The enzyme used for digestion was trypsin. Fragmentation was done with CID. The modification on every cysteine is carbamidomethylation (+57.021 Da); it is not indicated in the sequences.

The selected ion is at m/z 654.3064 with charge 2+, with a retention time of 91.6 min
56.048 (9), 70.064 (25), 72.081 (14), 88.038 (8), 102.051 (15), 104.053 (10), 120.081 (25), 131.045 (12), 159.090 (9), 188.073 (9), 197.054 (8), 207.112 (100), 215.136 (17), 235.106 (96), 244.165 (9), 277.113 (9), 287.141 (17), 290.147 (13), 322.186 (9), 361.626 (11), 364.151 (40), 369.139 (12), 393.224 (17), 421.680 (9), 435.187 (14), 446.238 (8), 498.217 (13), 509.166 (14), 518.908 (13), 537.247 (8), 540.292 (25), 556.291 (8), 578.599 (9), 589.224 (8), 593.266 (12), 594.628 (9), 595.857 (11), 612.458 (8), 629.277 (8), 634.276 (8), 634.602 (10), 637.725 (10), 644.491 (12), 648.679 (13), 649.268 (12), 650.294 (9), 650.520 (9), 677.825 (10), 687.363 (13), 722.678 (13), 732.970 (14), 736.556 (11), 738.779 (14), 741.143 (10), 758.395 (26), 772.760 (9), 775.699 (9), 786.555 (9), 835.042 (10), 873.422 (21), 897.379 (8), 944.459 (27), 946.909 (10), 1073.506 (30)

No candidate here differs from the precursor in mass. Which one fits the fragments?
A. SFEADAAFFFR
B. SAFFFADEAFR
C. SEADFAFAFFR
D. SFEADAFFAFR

D, peptide SFEADAFFAFR. Matches (b and y ions) = 10 for A, 2 for B, 4 for C and 12 for D.

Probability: 99%
Assignments: 322.186 is y2 | 393.224 is y3 | 540.292 is y4 | 687.363 is y5 | 758.395 is y6 | 873.422 is y7 | 944.459 is y8 | 1073.506 is y9 | 537.247 is y9++ | 235.106 is b2 | 364.151 is b3 | 435.187 is b4 | 897.379 is b8-H2O | 207.112 is a2 | 88.038 is imm(D) | 120.081 is imm(F)